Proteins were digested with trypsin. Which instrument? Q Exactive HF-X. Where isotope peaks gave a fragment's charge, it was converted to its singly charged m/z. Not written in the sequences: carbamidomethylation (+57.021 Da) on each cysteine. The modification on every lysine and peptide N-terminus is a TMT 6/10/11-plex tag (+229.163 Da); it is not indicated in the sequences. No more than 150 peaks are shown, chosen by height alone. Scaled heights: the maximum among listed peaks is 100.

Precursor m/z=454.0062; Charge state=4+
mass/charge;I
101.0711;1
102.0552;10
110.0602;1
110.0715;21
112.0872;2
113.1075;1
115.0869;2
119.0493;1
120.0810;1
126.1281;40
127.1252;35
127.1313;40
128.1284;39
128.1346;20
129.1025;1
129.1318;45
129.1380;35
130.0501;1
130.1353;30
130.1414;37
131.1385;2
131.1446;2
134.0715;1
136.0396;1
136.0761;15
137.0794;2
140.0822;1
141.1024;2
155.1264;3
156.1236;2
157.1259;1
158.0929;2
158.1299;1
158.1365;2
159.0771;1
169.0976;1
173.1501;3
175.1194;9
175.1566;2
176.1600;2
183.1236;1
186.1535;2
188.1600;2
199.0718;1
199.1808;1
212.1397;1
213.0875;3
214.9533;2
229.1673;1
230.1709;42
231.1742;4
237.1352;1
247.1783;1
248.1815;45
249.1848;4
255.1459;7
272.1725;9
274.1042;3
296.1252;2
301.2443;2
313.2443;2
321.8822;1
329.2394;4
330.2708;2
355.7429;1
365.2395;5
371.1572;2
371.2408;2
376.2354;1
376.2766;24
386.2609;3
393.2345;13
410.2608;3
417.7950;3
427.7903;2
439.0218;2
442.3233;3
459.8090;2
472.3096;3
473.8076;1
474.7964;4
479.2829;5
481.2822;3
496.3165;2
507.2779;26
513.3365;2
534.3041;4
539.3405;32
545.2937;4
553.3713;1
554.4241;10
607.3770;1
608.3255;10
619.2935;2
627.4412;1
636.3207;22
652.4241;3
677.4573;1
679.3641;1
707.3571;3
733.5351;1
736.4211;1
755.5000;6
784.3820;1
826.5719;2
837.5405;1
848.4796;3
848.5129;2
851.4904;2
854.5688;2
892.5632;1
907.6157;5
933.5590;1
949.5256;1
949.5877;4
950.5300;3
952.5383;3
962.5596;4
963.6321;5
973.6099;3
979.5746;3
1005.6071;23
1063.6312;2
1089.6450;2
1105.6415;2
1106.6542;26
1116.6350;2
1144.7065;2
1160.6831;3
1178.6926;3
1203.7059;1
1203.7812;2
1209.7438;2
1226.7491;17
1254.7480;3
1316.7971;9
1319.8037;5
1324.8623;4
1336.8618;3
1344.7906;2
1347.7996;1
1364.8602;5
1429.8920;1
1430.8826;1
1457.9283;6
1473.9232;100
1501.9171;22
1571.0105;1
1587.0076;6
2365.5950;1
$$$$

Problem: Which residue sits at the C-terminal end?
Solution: Arginine, i.e. R.

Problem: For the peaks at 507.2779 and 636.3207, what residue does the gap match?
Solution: The distance between the peaks is 129.0428, which fits the residue mass of glutamate (E), 129.0426.

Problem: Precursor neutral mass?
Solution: A neutral mass of 1811.996 Da follows from (m/z − 1.00728) × 4.

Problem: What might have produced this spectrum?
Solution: {"YNEATGGKYVPR": 0.99}

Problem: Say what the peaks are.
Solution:
- 175.1194: y1
- 272.1725: y2
- 371.2408: y3
- 534.3041: y4
- 474.7964: y6 2+
- 1005.6071: y7
- 1106.6542: y8
- 393.2345: b1
- 507.2779: b2
- 636.3207: b3
- 707.3571: b4
- 158.0929: y1-NH3
- 255.1459: y2-NH3
- 619.2935: b3-NH3
- 365.2395: a1
- 479.2829: a2
- 608.3255: a3
- 679.3641: a4
- 472.3096: GGK internal
- 102.0552: E immonium
- 112.0872: R-NH3 immonium
- 136.0761: Y immonium
- 230.1709: tag ion
- 126.1281: reporter ion
- 127.1252: reporter ion
- 127.1313: reporter ion
- 128.1284: reporter ion
- 128.1346: reporter ion
- 129.1318: reporter ion
- 129.1380: reporter ion
- 130.1353: reporter ion
- 130.1414: reporter ion
- 131.1385: reporter ion
- 131.1446: reporter ion
- 137.0794: Y immonium isotope
- 231.1742: tag ion isotope

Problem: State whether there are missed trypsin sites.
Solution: The chain stayed uncut after K8, which makes 1.

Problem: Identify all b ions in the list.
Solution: b1, b2, b3 and b4.